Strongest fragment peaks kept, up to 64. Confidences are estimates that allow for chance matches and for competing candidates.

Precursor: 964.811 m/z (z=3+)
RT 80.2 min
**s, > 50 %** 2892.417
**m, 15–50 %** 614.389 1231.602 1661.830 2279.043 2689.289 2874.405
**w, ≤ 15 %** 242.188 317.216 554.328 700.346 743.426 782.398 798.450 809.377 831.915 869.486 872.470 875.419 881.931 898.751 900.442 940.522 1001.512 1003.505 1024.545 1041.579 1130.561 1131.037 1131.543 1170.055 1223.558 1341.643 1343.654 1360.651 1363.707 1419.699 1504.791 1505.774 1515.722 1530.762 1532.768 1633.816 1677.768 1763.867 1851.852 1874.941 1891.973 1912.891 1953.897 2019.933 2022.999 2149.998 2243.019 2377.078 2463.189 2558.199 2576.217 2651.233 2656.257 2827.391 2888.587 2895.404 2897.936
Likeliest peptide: LKPNTPFAATSSM(+15.99)GLETEEQ(+0.98)EPSIIGK (confidence 99%)
PTMs: oxidation on M13 and deamidation on Q20; Elemental formula: C125H202N30O46S; Theoretical neutral mass: 2891.4110 Da; Share of listed intensity explained: 73%; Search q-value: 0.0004; Neutral mass: 2891.411 Da; Residues whose order the peaks leave open: L1-K2, P3-T5, P6-F7, P22-I24, G26-K27
Identified fragments:
precursor: 2892.417
y6: 614.389
b21: 2279.043
b16: 1661.830
y11: 1231.602
b25: 2689.289
y9: 1001.512
y12: 1360.651
b15: 1532.768
y7: 743.426
y10: 1130.561
b24-H2O: 2558.199
y8: 872.470
y25: 2651.233
a15: 1504.791
b20: 2149.998
b24: 2576.217
a16: 1633.816
b14: 1419.699
b9: 940.522
y15: 1677.768
b17 2+: 881.931
b8: 869.486
y3: 317.216
b5: 554.328
b10-NH3: 1024.545
y14: 1530.762
b7: 798.450
b21-H2O 2+ isotope: 1131.543
b10: 1041.579
b15-NH3: 1515.722
y22 2+: 1170.055
y17: 1851.852
b23-NH3 2+: 1223.558
b2: 242.188
b21-H2O 2+: 1131.037

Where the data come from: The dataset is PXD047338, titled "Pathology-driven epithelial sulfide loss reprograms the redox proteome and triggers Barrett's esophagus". The analysed material came from Homo sapiens. Sample conditions: material: esophageal biopsy. Protease used: trypsin. Acquisition was done on timsTOF Pro 2.